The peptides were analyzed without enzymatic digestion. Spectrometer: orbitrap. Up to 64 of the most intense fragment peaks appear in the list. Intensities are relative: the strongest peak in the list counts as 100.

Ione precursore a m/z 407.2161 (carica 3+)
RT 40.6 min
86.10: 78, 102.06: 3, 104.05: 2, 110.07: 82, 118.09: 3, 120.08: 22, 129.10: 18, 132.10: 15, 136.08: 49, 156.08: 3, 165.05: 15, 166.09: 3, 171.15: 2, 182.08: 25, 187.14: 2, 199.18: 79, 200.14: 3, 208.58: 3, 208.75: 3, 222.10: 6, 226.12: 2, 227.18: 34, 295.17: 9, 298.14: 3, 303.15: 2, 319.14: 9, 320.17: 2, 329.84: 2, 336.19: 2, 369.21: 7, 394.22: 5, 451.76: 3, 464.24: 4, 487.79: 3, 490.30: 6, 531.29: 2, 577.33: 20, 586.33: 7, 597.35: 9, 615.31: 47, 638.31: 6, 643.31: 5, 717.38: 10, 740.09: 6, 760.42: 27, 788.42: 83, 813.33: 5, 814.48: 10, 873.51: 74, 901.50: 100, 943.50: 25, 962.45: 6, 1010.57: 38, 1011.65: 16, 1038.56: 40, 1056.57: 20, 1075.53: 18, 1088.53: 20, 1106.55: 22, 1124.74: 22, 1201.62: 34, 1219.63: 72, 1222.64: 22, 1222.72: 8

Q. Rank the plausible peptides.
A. RRFEQAIHY - very high, 99%

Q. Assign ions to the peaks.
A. 86.10 imm. L/I, 102.06 imm. E, 110.07 imm. H, 120.08 imm. F, 136.08 imm. Y, 182.08 y1, 295.17 b4++, 319.14 y2, 717.38 b5, 760.42 a6, 788.42 b6, 873.51 a7, 901.50 b7, 1010.57 a8, 1038.56 b8, 1219.63 parent

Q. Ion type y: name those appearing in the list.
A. y1 and y2.

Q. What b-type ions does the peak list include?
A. b4, b5, b6, b7 and b8.

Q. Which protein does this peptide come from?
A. Serine/threonine-protein phosphatase 2A regulatory subunit B'' subunit alpha (PPP2R3A, Q06190), residues 22 to 30.

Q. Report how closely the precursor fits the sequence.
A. Taking 407.2159 as the calculated m/z, the error equals +0.6 ppm.